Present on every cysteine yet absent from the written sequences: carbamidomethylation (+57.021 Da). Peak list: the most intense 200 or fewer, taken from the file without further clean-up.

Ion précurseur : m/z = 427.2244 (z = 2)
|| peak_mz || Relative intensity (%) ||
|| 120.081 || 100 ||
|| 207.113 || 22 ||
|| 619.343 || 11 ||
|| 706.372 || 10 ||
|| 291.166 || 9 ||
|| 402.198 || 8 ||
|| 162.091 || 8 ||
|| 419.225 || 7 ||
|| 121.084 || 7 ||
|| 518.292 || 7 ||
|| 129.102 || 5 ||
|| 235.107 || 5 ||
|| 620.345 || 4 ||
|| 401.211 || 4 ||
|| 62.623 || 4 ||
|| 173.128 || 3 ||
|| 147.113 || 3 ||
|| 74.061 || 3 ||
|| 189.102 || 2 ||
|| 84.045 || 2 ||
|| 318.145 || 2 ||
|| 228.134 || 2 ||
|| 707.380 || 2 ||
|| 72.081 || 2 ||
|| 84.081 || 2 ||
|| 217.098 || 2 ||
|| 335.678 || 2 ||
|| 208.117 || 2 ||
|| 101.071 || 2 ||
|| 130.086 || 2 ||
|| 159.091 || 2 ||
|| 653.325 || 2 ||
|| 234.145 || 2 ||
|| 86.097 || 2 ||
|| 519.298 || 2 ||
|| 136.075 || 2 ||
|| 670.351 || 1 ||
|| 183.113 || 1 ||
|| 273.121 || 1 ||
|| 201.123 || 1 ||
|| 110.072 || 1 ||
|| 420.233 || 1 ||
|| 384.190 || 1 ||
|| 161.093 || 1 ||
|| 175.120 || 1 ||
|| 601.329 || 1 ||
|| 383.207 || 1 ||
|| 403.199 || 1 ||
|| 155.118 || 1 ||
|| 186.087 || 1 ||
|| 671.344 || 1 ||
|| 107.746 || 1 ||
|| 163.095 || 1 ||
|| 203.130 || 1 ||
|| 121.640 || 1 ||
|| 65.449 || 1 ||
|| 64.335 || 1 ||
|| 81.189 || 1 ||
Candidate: FSTVQGSK (almost certain)
PTMs: none
Formula: C37H60N10O13
Precursor error: +0.1 ppm
Explained intensity: 86%
Bond coverage: 7 of 7
Source protein: Catalase (ASPBRDRAFT_130627, A0A1L9UD77)
Protein's organism: Aspergillus brasiliensis
Order not fixed by the main ion series: none
Assigned peaks: y1 = 147.113, y2 = 234.145, y3 = 291.166, y4 = 419.225, y5 = 518.292, y6 = 619.343, y7 = 706.372, b2 = 235.107, y1-H2O = 129.102, y1-NH3 = 130.086, y4-H2O = 401.211, y4-NH3 = 402.198, y6-H2O = 601.329, b2-H2O = 217.098, b3-H2O = 318.145, a2 = 207.113, TV-CO internal = 173.128, TV-H2O internal = 183.113, QG internal = 186.087, TV internal = 201.123, VQ internal = 228.134, QGS internal = 273.121, imm(V) = 72.081, imm(T) = 74.061, imm(Q-NH3) = 84.045, imm(K-NH3) = 84.081, imm(Q) = 101.071, imm(F) = 120.081, imm(F) isotope = 121.084, a2 isotope = 208.117, y4-NH3 isotope = 403.199, y5 isotope = 519.298, y6 isotope = 620.345, y7 isotope = 707.380

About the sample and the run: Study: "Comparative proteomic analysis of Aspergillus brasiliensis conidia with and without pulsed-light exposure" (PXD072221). Sample organism: Aspergillus brasiliensis CBS 101740. Experimental condition: strain: CBS 101740; material: conidia; treatment: untreated control; dose: 0 J/cm2. The protein sample was treated with trypsin for digestion. Instrument for these spectra: Q Exactive HF.